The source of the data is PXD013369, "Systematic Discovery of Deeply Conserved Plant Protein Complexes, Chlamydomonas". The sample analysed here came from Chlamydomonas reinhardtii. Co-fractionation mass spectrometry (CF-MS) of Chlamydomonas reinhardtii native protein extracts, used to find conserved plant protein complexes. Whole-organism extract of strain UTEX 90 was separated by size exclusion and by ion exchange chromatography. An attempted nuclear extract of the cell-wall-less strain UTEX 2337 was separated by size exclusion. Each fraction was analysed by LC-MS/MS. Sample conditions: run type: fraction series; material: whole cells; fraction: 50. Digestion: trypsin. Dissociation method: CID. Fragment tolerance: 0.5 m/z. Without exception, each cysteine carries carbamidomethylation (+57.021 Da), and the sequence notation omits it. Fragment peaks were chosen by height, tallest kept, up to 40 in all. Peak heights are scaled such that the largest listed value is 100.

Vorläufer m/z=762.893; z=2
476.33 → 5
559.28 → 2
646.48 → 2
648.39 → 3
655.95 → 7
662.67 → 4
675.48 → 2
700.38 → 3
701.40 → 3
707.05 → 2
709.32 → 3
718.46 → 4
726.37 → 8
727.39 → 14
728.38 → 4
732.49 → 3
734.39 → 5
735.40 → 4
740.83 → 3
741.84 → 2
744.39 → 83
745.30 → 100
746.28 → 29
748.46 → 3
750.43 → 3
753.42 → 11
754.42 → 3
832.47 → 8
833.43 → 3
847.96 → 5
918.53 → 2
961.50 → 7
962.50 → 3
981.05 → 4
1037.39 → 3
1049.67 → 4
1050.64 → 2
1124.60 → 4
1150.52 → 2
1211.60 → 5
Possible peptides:
* VTLSYEGEAVTEVK [90%]
Modified residues: none
Formula: C67H109N15O25
Calculated monoisotopic mass: 1523.7719 Da
Explained intensity: 17%
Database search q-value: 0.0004
Species: Chlamydomonas reinhardtii
Neutral mass: 1523.771 Da
Order taken from the database: V1-L3, A9-V10, E12-K14
What each peak is:
476.33 → y4
646.48 → y6
675.48 → b6-H2O
732.49 → b7-H2O
750.43 → b7
753.42 → precursor-H2O++
832.47 → y8
833.43 → y8 13C
961.50 → y9
962.50 → y9 13C
1049.67 → b10
1050.64 → b10 13C
1124.60 → y10
1150.52 → b11
1211.60 → y11